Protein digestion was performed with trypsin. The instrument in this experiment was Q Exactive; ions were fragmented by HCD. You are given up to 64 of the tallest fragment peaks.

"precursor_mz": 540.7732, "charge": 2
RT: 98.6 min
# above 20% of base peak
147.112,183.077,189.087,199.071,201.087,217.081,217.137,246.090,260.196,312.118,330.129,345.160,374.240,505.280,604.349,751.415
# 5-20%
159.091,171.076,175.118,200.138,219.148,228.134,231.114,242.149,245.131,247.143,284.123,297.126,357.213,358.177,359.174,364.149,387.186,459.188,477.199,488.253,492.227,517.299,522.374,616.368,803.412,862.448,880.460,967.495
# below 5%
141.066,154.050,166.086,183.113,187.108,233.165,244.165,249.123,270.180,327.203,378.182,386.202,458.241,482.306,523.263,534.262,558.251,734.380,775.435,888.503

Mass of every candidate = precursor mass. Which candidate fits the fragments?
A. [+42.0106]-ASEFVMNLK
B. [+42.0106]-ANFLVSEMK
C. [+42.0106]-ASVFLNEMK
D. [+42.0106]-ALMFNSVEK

Option A, [+42.0106]-ASEFVMNLK. Matches among the b and y ions: 11 for A, 3 for B, 4 for C and 3 for D.

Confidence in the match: very strong
Peak assignments:
y1: 147.112
b2-H2O: 183.077
internal-SE-CO: 189.087
internal-SE-H2O: 199.071
internal-NL-CO: 200.138
b2: 201.087
internal-SE: 217.081
internal-FV-CO: 219.148
internal-NL: 228.134
internal-VM: 231.114
internal-MN: 246.090
internal-FV: 247.143
y2: 260.196
b3-H2O: 312.118
b3: 330.129
internal-VMN: 345.160
y3-NH3: 357.213
internal-MNL: 359.174
internal-SEF: 364.149
y3: 374.240
internal-FVM: 378.182
internal-VMNL: 458.241
b4-H2O: 459.188
b4: 477.199
y4-NH3: 488.253
internal-FVMN: 492.227
y4: 505.280
b5-H2O: 558.251
y5: 604.349
y6: 751.415
y7-H2O: 862.448
y7: 880.460
y8: 967.495